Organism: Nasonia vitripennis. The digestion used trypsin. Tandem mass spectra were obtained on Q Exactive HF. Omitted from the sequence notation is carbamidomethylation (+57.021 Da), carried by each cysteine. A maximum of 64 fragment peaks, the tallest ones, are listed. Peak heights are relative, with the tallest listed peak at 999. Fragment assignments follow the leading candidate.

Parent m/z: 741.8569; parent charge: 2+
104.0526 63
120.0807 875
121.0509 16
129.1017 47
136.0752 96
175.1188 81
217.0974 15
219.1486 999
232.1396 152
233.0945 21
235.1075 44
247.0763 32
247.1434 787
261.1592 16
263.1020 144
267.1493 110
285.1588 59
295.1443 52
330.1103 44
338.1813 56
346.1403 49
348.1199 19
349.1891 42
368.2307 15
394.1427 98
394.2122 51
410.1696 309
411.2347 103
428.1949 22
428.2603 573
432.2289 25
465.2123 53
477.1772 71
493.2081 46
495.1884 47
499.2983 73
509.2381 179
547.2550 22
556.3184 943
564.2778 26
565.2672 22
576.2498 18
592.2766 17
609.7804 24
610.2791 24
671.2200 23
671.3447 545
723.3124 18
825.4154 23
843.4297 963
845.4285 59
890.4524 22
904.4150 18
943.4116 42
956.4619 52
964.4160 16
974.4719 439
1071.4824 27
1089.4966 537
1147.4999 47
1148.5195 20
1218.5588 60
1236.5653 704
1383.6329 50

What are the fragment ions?
175.1188: y1 +R
232.1396: y2 +G
428.2603: y4 +PV
499.2983: y5 +A
556.3184: y6 +G
671.3447: y7 +D
843.4297: y9 +TA
974.4719: y10 +M
1089.4966: y11 +D
1236.5653: y12 +F
1383.6329: y13 +F
247.1434: b2 +VF
394.2122: b3 +F
509.2381: b4 +D
411.2347: y4-17
825.4154: y9-18
956.4619: y10-18
1071.4824: y11-18
1218.5588: y12-18
609.7804: y12-18^2
723.3124: b6-18
219.1486: a2
233.0945: int(MT)
235.1075: int(FD-28)
247.0763: int(DM)
263.1020: int(FD)
267.1493: int(FF-28)
295.1443: int(FF)
330.1103: int(DMT-18)
348.1199: int(DMT)
394.1427: int(FDM)
410.1696: int(FFD)
495.1884: int(FDMT)
104.0526: imm M
120.0807: imm F
610.2791: y12-18^2 M+1

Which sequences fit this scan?
VFFDMTADGAPVGR (firm, 99%)